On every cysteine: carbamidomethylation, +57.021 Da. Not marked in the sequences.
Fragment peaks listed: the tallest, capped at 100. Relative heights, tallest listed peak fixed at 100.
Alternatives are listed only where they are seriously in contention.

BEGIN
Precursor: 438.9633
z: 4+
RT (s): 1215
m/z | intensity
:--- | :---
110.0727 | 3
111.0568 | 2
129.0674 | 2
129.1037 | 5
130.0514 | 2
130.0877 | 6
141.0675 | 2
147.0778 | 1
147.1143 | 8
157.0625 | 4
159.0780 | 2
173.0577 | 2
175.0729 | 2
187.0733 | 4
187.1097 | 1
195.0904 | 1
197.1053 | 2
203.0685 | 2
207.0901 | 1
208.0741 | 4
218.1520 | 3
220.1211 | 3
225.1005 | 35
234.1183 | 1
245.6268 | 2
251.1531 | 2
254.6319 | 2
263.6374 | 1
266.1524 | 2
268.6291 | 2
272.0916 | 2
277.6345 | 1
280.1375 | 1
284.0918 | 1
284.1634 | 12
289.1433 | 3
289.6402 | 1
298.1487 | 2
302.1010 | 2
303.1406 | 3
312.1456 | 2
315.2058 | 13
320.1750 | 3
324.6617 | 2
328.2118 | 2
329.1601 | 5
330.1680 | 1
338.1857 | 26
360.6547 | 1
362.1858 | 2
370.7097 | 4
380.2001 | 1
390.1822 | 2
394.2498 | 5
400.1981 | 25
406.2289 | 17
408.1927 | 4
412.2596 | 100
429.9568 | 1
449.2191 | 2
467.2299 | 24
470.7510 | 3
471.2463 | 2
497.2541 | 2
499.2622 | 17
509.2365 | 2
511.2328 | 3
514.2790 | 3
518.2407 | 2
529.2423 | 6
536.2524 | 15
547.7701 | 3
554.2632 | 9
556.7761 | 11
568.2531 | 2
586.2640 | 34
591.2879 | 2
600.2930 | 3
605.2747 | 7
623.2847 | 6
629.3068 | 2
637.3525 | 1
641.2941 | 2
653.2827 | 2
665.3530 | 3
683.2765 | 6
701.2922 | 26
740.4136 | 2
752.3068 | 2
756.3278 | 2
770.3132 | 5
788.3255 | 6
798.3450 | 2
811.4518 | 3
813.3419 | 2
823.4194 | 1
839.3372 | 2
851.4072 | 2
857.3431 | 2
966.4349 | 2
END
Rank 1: SHLESSDGEAGRDPPAK [firm]
Modified residues: none; Molecular formula: C71H113N23O29; Calculated monoisotopic mass: 1751.8075 Da; Share of listed intensity explained: 68%; Bonds covered: 13 of 16; Protein match: Adhesion G protein-coupled receptor E5 (ADGRE5, P48960); Residues: 467-483; Protein's organism: Homo sapiens; Stretches of unproven order: S1-H2, G11-D13
Peak identities: {"y1": 147.1143, "y2": 218.1520, "y3": 315.2058, "y4": 412.2596, "y7": 740.4136, "y7(2+)": 370.7097, "y8": 811.4518, "y8(2+)": 406.2289, "y9(2+)": 470.7510, "y10(2+)": 499.2622, "y11(2+)": 556.7761, "y12(2+)": 600.2930, "b2": 225.1005, "b3": 338.1857, "b4": 467.2299, "b4(2+)": 234.1183, "b5": 554.2632, "b5(2+)": 277.6345, "b6": 641.2941, "b7": 756.3278, "b8": 813.3419, "y1-18": 129.1037, "y1-17": 130.0877, "y4-18": 394.2498, "y11-18(2+)": 547.7701, "y12-18(2+)": 591.2879, "b2-18": 207.0901, "b3-18": 320.1750, "b4-18": 449.2191, "b5-18": 536.2524, "b5-18(2+)": 268.6291, "b6-18": 623.2847, "b6-18(2+)": 312.1456, "a2": 197.1053, "internal-AG": 129.0674, "internal-SS-28": 147.0778, "internal-SS-18": 157.0625, "internal-GE-28": 159.0780, "internal-DG": 173.0577, "internal-SS": 175.0729, "internal-GE": 187.0733, "internal-SD": 203.0685, "internal-HL": 251.1531, "internal-PPA": 266.1524, "internal-DGE-18": 284.0918, "internal-DGE": 302.1010, "internal-GRD": 329.1601, "internal-LES": 330.1680, "internal-AGRD": 400.1981, "immonium H": 110.0727}

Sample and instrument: Sample organism: Homo sapiens. Tandem mass spectra were obtained by HCD.